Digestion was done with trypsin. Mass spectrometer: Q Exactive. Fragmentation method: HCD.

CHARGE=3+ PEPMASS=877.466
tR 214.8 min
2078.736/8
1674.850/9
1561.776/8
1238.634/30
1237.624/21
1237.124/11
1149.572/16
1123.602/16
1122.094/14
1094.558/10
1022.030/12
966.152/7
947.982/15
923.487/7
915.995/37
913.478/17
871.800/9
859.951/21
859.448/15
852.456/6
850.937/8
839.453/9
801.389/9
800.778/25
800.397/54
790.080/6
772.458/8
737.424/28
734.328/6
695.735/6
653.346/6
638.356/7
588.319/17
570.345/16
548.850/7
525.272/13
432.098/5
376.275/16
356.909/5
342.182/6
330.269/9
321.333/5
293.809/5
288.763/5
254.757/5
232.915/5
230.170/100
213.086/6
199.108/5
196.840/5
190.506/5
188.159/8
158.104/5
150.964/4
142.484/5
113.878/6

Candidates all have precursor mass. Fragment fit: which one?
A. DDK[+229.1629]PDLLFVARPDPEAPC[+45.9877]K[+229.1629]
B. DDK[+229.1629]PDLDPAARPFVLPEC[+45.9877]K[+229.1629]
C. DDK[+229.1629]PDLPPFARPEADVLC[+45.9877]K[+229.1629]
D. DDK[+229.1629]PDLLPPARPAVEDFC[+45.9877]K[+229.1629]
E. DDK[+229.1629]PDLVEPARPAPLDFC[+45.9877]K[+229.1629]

It's C: DDK[+229.1629]PDLPPFARPEADVLC[+45.9877]K[+229.1629].

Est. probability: 0.99
Ion assignments: 376.28: y1 | 525.27: y2 | 638.36: y3 | 737.42: y4 | 852.46: y5 | 923.49: y6 | 1149.57: y8 | 653.35: y9++ | 859.45: y13++ | 916.00: y14++ | 1022.03: y16++ | 800.78: y17+++ | 588.32: b3 | 800.40: b5 | 913.48: b6 | 850.94: y13-NH3++ | 1237.62: b9-NH3 | 342.18: internal-PPF | 570.35: internal-DK[+229.1629]P | 230.17: tag ion | 859.95: y13++ M+1 | 1238.63: b9-NH3 M+1